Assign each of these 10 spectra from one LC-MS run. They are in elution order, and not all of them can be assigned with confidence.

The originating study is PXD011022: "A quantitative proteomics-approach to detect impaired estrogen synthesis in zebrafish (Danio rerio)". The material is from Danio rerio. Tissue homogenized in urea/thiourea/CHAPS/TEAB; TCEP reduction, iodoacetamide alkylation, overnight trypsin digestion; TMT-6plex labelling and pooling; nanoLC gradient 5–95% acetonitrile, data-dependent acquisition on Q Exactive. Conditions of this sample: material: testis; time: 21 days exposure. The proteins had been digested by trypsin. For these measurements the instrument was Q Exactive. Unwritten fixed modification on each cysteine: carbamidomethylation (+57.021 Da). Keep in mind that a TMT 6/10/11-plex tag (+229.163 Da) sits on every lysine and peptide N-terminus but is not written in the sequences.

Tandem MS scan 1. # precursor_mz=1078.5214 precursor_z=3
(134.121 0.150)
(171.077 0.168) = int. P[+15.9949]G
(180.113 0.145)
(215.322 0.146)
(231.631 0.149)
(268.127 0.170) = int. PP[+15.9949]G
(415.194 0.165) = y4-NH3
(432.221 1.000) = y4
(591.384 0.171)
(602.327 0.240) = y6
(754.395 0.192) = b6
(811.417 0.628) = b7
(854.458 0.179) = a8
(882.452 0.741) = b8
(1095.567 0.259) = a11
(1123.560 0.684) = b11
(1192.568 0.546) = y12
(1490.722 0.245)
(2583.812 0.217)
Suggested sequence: GPP[+15.9949]GEAGAP[+15.9949]GAP[+15.9949]GPAGPQGQLGSQGFNGLP[+15.9949]GSR, very low
Measured neutral mass: 3232.542 Da

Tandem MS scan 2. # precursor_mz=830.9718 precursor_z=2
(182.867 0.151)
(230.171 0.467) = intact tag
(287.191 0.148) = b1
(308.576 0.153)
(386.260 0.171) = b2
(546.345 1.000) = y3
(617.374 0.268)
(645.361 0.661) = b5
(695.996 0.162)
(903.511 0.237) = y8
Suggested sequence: GVMGAIGATGAP[+15.9949]GK, low
Measured neutral mass: 1659.929 Da

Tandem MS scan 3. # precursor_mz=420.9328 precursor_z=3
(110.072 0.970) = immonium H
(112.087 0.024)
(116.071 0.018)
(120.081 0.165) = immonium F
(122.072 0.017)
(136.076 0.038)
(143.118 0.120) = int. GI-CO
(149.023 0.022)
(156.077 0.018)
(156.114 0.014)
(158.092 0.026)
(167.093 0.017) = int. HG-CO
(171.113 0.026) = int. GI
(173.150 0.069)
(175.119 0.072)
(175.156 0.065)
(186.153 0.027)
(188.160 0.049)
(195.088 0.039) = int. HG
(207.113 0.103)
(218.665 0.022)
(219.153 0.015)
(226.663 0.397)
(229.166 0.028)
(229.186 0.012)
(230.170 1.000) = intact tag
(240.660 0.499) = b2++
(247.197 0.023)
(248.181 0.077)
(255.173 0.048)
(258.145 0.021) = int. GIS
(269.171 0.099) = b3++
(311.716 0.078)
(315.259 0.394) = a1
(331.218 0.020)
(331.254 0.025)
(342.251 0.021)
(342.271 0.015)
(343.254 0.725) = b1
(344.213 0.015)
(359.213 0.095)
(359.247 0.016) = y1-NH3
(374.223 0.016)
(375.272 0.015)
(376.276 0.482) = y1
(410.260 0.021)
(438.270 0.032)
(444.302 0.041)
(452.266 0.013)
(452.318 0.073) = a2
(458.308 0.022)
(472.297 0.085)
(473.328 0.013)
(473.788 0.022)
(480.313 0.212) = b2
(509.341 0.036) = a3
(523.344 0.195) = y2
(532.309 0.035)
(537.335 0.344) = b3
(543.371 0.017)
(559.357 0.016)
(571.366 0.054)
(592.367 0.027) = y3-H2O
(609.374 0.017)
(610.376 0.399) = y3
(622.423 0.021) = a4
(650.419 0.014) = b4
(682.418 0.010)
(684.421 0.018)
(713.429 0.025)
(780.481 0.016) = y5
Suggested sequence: IHGISFK via the M+1 peak, high
Protein match: Large ribosomal subunit protein eL31 (rpl31, Q24JV3)
Residues: 31-37
Measured neutral mass: 1259.777 Da (M+1 peak)
Order not shown by the fragments: none

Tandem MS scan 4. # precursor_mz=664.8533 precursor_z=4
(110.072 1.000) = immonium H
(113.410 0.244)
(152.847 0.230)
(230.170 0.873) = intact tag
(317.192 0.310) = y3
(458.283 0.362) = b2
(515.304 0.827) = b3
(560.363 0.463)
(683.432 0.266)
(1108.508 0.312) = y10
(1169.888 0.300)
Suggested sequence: IDGPVSHGPTKPDSFVMDAAR via the M+1 peak, low
Measured neutral mass: 2655.384 Da (M+1 peak)

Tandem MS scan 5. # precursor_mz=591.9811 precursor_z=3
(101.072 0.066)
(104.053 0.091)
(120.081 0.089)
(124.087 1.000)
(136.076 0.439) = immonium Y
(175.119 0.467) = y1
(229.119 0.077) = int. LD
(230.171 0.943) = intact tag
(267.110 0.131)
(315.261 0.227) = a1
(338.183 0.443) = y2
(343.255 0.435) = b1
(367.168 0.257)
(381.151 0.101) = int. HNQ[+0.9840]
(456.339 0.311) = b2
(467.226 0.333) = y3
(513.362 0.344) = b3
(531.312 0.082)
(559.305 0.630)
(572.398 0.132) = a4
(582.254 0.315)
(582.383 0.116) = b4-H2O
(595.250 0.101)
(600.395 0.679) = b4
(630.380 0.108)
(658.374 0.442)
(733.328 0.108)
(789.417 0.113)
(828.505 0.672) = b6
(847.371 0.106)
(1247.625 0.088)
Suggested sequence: LLGSLDIDHNQ[+0.9840]YR, fairly high
Protein match: Myosin-7 (LOC100329748, A0AC58ISS6)
Residues: 749-761
Measured neutral mass: 1772.921 Da
Order not shown by the fragments: L5-D6, I7-N10

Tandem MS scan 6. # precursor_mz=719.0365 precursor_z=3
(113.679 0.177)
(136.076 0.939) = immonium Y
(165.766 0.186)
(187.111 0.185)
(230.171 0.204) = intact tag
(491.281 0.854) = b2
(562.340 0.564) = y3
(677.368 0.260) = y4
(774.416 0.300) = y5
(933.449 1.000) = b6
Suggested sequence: FNPETDYLTAPN[+0.9840]GEK, low
Measured neutral mass: 2154.088 Da

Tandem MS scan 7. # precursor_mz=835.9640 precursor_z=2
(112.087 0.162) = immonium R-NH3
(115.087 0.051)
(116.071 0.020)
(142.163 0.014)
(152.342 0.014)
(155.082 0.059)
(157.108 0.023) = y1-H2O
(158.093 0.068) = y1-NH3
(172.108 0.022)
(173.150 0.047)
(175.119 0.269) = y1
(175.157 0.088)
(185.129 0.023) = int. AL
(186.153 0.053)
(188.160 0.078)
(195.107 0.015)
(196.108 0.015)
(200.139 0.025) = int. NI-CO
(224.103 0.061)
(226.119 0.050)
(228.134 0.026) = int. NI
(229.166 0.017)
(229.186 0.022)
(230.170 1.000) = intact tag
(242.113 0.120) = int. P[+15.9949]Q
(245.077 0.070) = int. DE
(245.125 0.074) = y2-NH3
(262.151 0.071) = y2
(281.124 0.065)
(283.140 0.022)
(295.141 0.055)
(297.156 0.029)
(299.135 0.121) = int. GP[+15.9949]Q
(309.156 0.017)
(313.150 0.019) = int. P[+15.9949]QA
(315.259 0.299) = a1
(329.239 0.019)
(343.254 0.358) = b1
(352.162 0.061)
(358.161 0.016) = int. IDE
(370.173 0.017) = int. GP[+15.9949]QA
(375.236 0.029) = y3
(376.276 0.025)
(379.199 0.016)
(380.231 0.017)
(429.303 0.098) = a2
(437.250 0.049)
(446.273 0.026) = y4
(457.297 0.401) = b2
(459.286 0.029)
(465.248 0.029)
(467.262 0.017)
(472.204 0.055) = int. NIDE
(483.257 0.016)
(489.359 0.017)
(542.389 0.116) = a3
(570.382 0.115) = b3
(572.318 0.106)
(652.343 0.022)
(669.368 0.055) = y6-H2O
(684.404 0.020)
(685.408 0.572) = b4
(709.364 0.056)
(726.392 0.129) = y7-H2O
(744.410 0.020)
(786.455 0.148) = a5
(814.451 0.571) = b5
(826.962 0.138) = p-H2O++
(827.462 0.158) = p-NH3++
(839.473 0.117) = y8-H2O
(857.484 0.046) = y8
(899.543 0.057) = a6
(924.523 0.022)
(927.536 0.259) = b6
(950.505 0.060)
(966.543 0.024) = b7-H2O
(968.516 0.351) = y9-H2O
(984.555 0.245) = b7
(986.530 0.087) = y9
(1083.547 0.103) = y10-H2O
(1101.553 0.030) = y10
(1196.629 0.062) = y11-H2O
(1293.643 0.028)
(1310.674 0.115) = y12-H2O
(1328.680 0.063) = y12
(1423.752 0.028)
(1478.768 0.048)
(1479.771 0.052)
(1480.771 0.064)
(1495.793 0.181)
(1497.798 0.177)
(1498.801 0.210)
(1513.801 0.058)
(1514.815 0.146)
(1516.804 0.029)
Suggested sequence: LNIDEIGP[+15.9949]QALSR, medium
Measured neutral mass: 1669.913 Da

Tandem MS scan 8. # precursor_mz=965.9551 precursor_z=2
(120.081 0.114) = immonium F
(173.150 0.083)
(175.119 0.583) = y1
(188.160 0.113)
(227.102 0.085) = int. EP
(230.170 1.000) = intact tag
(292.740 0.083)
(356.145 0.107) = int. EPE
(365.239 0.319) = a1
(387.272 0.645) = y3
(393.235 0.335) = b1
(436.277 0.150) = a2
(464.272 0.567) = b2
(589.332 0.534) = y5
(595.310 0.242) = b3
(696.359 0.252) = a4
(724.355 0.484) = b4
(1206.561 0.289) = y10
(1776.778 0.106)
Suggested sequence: YAMEPEEFDSDVLR via the M+1 peak, high
Protein match: Protein disulfide-isomerase A4 (pdia4, Q1ECX9)
Residues: 483-496
Measured neutral mass: 1929.896 Da (M+1 peak)
Order not shown by the fragments: P5-D9, S10-D11, V12-L13

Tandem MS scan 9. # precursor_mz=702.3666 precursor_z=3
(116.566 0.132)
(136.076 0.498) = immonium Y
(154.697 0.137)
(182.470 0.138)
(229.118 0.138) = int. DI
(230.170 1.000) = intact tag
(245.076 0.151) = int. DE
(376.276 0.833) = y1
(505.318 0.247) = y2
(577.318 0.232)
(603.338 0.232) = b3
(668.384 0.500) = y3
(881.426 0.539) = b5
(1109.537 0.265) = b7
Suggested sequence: LMEYDIDEVVYEK via the M+1 peak, high
Protein match: Spermine synthase (sms, Q9YGC9)
Residues: 128-140
Measured neutral mass: 2104.078 Da (M+1 peak)
Order not shown by the fragments: L1-E3, Y4-D5, I6-D7, E8-V10

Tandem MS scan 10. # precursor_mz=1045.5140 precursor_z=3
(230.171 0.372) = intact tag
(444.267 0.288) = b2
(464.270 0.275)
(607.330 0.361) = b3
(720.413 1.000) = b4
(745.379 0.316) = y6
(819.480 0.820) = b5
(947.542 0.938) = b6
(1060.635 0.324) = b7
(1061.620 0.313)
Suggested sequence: VDYIVQLPVPMDQATNMDELQEAER via the M+1 peak, fairly high
Protein match: Ubiquitin carboxyl-terminal hydrolase (usp5, Q1MT86)
Residues: 482-506
Measured neutral mass: 3133.520 Da (M+1 peak)
Order not shown by the fragments: V1-D2, P8-E19, L20-R25